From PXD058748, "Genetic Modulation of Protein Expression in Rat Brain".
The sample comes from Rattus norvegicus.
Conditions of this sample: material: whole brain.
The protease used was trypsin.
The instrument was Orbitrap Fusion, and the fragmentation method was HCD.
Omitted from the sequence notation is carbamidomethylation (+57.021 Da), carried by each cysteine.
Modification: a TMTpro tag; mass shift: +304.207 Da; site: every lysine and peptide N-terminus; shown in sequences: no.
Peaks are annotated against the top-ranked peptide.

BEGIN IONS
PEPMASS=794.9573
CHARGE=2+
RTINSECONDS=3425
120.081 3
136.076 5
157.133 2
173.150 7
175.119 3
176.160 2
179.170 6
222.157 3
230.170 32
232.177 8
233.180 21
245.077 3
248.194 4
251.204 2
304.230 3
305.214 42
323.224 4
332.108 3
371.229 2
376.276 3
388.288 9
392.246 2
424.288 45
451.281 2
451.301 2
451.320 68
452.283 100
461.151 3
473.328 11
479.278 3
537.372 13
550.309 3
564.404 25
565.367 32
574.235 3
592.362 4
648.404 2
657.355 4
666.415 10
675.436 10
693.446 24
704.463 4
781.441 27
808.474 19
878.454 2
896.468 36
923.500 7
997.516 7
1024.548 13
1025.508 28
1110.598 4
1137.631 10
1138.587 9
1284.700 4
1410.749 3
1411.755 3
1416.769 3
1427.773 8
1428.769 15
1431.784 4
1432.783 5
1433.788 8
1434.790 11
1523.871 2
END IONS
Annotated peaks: 120.081 = imm(F), 245.077 = DE internal, 305.214 = intact tag, 332.108 = TDD internal, 451.320 = y1, 461.151 = TDDE internal, 537.372 = a2, 564.404 = y2, 565.367 = b2, 648.404 = b3-H2O, 666.415 = b3, 675.436 = y3-H2O, 693.446 = y3, 781.441 = b4, 808.474 = y4, 878.454 = b5-H2O, 896.468 = b5, 923.500 = y5, 997.516 = a6, 1024.548 = y6, 1025.508 = b6, 1110.598 = a7, 1138.587 = b7
Candidate peptides:
- IFTDDELK [65%]
- FIDTDELK [5%]